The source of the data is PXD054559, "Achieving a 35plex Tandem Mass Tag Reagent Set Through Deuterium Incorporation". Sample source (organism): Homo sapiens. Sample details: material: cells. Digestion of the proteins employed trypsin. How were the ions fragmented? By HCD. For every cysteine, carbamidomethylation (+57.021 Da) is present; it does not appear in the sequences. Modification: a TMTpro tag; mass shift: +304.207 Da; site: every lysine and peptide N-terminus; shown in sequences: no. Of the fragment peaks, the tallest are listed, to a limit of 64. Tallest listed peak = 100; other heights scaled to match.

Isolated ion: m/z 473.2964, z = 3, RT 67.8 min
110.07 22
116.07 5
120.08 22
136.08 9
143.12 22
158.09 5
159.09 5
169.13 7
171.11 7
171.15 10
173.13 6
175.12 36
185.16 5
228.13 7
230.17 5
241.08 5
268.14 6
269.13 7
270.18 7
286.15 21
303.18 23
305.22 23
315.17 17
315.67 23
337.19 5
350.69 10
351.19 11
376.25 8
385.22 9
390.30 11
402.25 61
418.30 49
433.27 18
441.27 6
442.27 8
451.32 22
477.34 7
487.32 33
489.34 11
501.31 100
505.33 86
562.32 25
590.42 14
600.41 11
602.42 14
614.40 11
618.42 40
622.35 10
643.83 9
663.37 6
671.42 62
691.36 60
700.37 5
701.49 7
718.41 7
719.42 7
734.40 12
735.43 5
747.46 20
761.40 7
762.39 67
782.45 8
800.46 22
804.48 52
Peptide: LSLEGIVVQR
Estimated probability: 0.99
Modified residues: only the fixed ones
Formula: C57[13C]7H113N15[15N]2O18
Precursor mass error: +3.4 ppm
Share of listed intensity explained: 60%
Backbone bonds with an ion: 9 of 9
Residues the ladder does not order: none
Peak annotations:
110.07 22 ?
116.07 5 ?
120.08 22 ?
136.08 9 ?
143.12 22 int GI-CO
158.09 5 y1-NH3
159.09 5 ?
169.13 7 ?
171.11 7 int GI
171.15 10 ?
173.13 6 ?
175.12 36 y1
185.16 5 ?
228.13 7 int VQ
230.17 5 ?
241.08 5 ?
268.14 6 ?
269.13 7 ?
270.18 7 int GIV
286.15 21 y2-NH3
303.18 23 y2
305.22 23 tag ion
315.17 17 ?
315.67 23 ?
337.19 5 ?
350.69 10 ?
351.19 11 ?
376.25 8 ?
385.22 9 y3-NH3
390.30 11 a1
402.25 61 y3
418.30 49 b1
433.27 18 ?
441.27 6 ?
442.27 8 ?
451.32 22 ?
477.34 7 a2
487.32 33 b2-H2O
489.34 11 ?
501.31 100 y4
505.33 86 b2
562.32 25 ?
590.42 14 a3
600.41 11 b3-H2O
602.42 14 ?
614.40 11 y5
618.42 40 b3
622.35 10 ?
643.83 9 ?
663.37 6 ?
671.42 62 y6
691.36 60 ?
700.37 5 ?
701.49 7 ?
718.41 7 ?
719.42 7 ?
734.40 12 ?
735.43 5 ?
747.46 20 b4
761.40 7 ?
762.39 67 ?
782.45 8 y7-H2O
800.46 22 y7
804.48 52 b5